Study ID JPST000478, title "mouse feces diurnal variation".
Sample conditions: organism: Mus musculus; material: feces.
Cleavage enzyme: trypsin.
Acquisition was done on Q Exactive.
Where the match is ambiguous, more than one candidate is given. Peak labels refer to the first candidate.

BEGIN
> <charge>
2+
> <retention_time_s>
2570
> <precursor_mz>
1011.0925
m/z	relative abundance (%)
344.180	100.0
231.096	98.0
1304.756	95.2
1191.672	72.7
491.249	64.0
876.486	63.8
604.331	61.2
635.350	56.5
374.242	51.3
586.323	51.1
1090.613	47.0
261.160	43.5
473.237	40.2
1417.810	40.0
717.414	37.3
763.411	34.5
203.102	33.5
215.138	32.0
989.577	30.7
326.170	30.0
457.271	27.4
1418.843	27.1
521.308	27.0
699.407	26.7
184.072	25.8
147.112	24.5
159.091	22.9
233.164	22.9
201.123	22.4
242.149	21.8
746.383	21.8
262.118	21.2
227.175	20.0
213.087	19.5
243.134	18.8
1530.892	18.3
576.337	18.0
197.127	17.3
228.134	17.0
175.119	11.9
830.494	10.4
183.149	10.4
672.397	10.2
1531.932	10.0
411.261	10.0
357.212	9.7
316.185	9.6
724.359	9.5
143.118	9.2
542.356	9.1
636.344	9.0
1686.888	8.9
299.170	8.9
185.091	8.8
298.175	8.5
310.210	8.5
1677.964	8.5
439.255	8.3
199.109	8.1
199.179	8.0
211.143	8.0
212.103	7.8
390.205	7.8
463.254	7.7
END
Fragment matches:
147.112 y1
197.127 int(LT-H2O)
199.179 int(LI-CO)
203.102 a2
213.087 b2-H2O
215.138 int(LT)
227.175 int(LI)
228.134 int(NL)
231.096 b2
233.164 int(LF-CO)
242.149 int(LQ)
243.134 int(EL)
261.160 int(LF)
262.118 int(NF)
316.185 a3
326.170 b3-H2O
344.180 b3
357.212 y3-NH3
374.242 y3
463.254 a4
473.237 b4-H2O
491.249 b4
521.308 y4
576.337 a5
586.323 b5-H2O
604.331 b5
635.350 y5
699.407 b6-H2O
717.414 b6
746.383 y6-NH3
763.411 y6
830.494 b7
876.486 y7
989.577 y8
1090.613 y9
1191.672 y10
1304.756 y11
1677.964 y14
Putative peptide: TELFLILTTILQNFNLK
Probability: 0.99
Formula: C96H157N21O26; Theoretical neutral mass: 2020.1609 Da; Backbone bonds with an ion: 14 of 16; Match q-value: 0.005; Stretches of unproven order: T1-E2, N15-L16